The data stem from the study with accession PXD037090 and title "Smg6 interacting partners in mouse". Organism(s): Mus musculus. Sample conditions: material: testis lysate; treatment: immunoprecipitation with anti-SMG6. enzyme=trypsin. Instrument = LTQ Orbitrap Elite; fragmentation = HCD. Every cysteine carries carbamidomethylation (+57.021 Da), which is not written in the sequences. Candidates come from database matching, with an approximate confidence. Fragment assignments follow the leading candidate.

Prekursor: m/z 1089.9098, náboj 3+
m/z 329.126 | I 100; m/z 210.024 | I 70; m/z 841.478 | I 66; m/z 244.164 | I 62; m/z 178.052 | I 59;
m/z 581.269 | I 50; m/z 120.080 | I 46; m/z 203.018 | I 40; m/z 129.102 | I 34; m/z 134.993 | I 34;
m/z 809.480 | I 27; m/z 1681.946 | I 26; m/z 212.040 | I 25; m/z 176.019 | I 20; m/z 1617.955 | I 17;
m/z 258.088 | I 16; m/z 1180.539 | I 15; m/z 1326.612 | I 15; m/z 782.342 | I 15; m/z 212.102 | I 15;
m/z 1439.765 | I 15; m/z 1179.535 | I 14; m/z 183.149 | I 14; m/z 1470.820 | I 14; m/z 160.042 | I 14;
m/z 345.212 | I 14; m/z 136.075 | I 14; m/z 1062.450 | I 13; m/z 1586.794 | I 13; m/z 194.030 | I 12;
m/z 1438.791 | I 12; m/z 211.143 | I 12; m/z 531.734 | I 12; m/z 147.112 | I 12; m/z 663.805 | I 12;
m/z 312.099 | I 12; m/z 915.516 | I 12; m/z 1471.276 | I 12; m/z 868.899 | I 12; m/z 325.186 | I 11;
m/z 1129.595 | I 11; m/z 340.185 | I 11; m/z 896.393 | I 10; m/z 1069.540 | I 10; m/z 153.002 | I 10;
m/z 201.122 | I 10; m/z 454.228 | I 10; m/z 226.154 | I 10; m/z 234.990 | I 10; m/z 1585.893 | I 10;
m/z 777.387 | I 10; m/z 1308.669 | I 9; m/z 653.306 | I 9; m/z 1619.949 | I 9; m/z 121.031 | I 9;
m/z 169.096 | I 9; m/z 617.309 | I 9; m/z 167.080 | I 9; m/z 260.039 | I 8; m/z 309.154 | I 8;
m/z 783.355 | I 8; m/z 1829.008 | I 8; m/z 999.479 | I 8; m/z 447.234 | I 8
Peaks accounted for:
y1 +K 147.11
y2 +P 244.16
y3 +T 345.21
y15 1681.95
y15++ 841.48
y16 +F 1829.01
b2 +CP 258.09
b3 +A 329.13
b6 +PNL 653.31
b7 +E 782.34
b9 +GG 896.39
b12 +PSV 1179.54
b13 +F 1326.61
y1-H2O 129.10
y2-H2O 226.15
y13-NH3 1470.82
y15-CH4SO 1617.96
y15-CH4SO++ 809.48
b11-H2O 1062.45
internal GGP 212.10
internal PPN 309.15
internal PNL 325.19
internal PNLE 454.23
F immonium 120.08
b12 isotope 1180.54
Ranking:
1. CPAPNLEGGPSVFIFPPNIKDVLM[+15.9949]ISLTPK, 90%
Formula: C150H239N35O42S2
Monoisotopic mass: 3266.7083 Da
Explained intensity: 48%
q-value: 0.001
Residues the ladder does not order: C1-P2, P4-L6, P10-V12, P16-L27